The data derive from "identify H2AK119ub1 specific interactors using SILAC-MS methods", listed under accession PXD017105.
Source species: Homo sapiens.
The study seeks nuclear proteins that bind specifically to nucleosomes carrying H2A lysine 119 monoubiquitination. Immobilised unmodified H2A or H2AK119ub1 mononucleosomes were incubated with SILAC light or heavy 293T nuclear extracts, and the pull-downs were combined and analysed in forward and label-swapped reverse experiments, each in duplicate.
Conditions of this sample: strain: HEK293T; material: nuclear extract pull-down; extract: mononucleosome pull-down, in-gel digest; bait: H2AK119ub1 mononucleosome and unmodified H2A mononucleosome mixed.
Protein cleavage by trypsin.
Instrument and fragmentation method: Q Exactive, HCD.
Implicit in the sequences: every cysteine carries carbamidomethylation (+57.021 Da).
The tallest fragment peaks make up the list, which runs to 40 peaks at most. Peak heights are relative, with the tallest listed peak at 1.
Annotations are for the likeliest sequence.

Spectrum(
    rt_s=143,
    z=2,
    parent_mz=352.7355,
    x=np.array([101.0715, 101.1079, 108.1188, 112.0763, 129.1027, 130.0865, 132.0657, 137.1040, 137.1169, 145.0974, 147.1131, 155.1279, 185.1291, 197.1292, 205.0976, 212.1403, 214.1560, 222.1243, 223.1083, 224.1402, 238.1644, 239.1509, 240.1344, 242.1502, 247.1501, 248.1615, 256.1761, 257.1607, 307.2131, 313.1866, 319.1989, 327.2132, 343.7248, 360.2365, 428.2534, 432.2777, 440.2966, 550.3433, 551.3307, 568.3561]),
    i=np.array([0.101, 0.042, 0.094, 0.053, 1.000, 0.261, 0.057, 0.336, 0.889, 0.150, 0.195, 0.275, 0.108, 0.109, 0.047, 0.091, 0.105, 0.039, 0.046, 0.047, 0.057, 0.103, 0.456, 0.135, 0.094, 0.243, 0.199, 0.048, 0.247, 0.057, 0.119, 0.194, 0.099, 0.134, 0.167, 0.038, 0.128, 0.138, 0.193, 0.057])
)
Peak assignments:
137.12: y1-H2O
155.13: y1
327.21: y3
343.72: precursor-H2O++
550.34: b6
551.33: y6-NH3
568.36: y6
Matches:
  K(+8)GLATAK(+8) (30%)
  something unlisted (70%)
Measured neutral mass: 703.456 Da